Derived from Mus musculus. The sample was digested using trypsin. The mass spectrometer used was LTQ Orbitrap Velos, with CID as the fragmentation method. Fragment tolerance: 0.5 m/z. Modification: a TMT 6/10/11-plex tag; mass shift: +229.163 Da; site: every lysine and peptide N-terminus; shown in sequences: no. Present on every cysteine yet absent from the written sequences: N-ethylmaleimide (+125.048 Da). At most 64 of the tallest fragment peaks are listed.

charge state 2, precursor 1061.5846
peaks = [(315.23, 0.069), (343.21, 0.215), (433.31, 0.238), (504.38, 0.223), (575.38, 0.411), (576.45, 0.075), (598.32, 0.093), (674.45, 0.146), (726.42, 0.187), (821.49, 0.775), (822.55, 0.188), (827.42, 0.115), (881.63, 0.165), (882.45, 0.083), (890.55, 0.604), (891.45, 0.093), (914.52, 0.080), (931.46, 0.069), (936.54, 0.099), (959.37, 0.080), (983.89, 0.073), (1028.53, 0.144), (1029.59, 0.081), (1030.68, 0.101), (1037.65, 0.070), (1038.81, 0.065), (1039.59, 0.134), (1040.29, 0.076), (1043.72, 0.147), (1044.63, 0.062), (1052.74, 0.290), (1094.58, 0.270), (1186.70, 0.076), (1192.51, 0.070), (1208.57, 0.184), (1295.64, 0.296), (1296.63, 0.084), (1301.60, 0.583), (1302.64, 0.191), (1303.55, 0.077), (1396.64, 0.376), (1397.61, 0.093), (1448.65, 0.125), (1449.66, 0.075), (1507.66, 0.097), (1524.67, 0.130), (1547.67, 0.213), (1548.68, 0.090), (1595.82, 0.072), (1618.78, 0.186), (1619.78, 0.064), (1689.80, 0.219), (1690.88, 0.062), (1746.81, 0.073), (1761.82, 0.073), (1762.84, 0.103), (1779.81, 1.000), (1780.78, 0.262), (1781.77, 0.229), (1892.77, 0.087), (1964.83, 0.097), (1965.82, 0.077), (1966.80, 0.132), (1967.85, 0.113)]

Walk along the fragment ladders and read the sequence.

The precursor at m/z 1061.5846, charge 2+, has a neutral mass of 2121.155 Da.

The y ladder begins at 19.018 (water plus a proton) and is read from the C-terminus:
y2 433.31: +414.29 = a mass that would fit C(+125.05) + W, or G + K(+229.16)
y3 504.38: +71.07 = A
y4 575.38: +71.00 = A
y5 674.45: +99.07 = V
y6 821.49: +147.04 = F
y7 936.54: +115.05 = D
y8 1037.65: +101.11 = T
y9 1094.58: +56.93 = G
y10 1208.57: +113.99 = N
y11 1295.64: +87.07 = S
y12 1396.64: +101.00 = T
y13 1524.67: +128.03 = Q
y14 1595.82: +71.15 = A
y16 1779.81: +183.99 = a mass that would fit A + L/I, or P + S
Last y ion to MH+: 342.35 = L/I with the terminal +229.16

b ladder as read from the N-terminus, with a proton (1.007) as the base:
b1 343.21: +342.20 = L/I with the terminal +229.16
b(n) 598.32: +255.11 = a mass that would fit R + V
b(n) 726.42: +128.10 = Q
b(n) 827.42: +101.00 = T
b(n) 914.52: +87.10 = S
b(n) 1028.53: +114.01 = N
b(n) 1186.70: +158.17 = a mass that would fit A + S, or G + T
b(n) 1301.60: +114.90 = D
b(n) 1448.65: +147.05 = F
b(n) 1547.67: +99.02 = V
b(n) 1618.78: +71.11 = A
b(n) 1689.80: +71.02 = A
b(n) 1746.81: +57.01 = G
Between the last b ion and the whole peptide (MH+ - H2O): 357.34 = K(+229.16)

These singly charged ions give only part of the sequence: L[183.99]AQTSNGTDFVAAGK. L stands for leucine or isoleucine, which have the same mass.

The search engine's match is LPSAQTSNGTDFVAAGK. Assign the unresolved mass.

183.99 Da is PS, whose residues add up to 184.085.
Its calculated mass is 2121.147 Da, and the precursor gives 2121.155.

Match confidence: high, 99%
Fragment assignments: a(1) 315.23, b(1) 343.21, y(2) 433.31, y(3) 504.38, y(4) 575.38, y(4) iso1 576.45, b(4) 598.32, y(5) 674.45, b(5) 726.42, y(6) 821.49, y(6) iso1 822.55, b(6) 827.42, y(16)-H2O++ 881.63, y(16)++ 890.55, b(7) 914.52, y(7) 936.54, b(8) 1028.53, b(8) iso1 1029.59, y(8) 1037.65, prec-H2O++ 1052.74, y(9) 1094.58, b(10) 1186.70, y(10) 1208.57, y(11) 1295.64, y(11) iso1 1296.63, b(11) 1301.60, b(11) iso1 1302.64, y(12) 1396.64, y(12) iso1 1397.61, b(12) 1448.65, b(12) iso1 1449.66, y(13)-NH3 1507.66, y(13) 1524.67, b(13) 1547.67, b(13) iso1 1548.68, y(14) 1595.82, b(14) 1618.78, b(14) iso1 1619.78, b(15) 1689.80, b(15) iso1 1690.88, b(16) 1746.81, y(16)-H2O 1761.82, y(16)-NH3 1762.84, y(16) 1779.81, y(16) iso1 1780.78